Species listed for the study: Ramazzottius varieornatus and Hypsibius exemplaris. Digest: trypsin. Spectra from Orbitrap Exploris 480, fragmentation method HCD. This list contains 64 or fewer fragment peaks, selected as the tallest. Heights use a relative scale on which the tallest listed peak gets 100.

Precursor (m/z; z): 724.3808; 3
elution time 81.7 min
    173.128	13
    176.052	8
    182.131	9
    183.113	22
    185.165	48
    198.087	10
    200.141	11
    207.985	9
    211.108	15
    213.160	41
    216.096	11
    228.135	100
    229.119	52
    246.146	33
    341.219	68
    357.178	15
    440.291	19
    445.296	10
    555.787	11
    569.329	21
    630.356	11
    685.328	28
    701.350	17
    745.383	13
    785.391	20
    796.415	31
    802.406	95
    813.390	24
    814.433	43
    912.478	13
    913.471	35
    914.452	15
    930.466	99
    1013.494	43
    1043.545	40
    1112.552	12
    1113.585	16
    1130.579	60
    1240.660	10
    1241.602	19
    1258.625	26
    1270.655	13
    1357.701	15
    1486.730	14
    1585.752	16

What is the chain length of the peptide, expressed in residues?
20 residues.

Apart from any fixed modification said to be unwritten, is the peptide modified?
No reportable modification.

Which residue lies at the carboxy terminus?
V, that is, valine.

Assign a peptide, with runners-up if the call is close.
IVQVESSAVQSLQGDREVQV (very high)

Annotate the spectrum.
- a2, 185.17
- int(QS-18), 198.09
- b2, 213.16
- int(QS), 216.10
- y2-18, 228.14
- y2-17, 229.12
- y2, 246.15
- b3, 341.22
- int(QVE), 357.18
- b4, 440.29
- b5, 569.33
- y5, 630.36
- y6, 745.38
- y7-17, 785.39
- b8-18, 796.42
- y7, 802.41
- b8, 814.43
- y8, 930.47
- y9, 1043.55
- y10, 1130.58
- y11-17, 1241.60
- y11, 1258.63
- y12, 1357.70

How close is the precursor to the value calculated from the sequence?
Since the calculated m/z is 724.3816, the error works out to -1.1 ppm.

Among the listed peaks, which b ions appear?
b2, b3, b4, b5 and b8.

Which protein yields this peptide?
Uncharacterized protein (RvY_16375-1, A0A1D1VZI1, Ramazzottius varieornatus), residues 206 to 225.